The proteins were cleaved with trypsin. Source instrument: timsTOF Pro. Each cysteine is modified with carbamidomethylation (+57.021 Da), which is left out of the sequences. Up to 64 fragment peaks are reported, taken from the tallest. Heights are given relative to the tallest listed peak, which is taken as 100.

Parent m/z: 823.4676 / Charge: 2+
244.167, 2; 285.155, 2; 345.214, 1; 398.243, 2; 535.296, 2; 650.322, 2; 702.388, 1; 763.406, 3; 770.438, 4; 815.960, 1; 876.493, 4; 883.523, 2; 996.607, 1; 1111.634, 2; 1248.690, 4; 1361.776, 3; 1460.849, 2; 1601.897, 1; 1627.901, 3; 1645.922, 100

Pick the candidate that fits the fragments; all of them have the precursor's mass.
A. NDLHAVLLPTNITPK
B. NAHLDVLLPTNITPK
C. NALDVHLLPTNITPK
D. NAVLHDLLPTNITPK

D
Count the b and y ions that match: 8 for A, 9 for B, 9 for C and 15 for D.

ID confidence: firm, 99%
Assigned peaks:
244.167,y2
285.155,b3
345.214,y3
398.243,b4
535.296,b5
650.322,b6
763.406,b7
770.438,y7
876.493,b8
883.523,y8
996.607,y9
1111.634,y10
1248.690,y11
1361.776,y12
1460.849,y13
1645.922,prec